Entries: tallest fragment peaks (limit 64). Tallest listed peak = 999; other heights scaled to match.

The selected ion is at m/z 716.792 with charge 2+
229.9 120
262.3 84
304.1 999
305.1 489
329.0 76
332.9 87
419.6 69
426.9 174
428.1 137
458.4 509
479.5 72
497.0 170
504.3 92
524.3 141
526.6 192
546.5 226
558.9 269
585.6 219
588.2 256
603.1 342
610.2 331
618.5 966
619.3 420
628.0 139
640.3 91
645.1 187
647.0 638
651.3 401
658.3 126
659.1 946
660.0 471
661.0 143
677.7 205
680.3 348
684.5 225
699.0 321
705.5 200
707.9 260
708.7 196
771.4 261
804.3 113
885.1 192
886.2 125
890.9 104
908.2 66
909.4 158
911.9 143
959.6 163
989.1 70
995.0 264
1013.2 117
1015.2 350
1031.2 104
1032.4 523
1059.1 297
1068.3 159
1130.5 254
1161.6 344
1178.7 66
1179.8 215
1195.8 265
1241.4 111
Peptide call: none found
Observed mass: 1431.569 Da

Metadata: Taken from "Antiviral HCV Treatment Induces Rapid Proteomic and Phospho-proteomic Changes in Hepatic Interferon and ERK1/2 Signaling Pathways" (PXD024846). The sample is from Homo sapiens. These spectra were measured on Orbitrap Fusion. The fragment scans are low resolution (about ±0.5 m/z).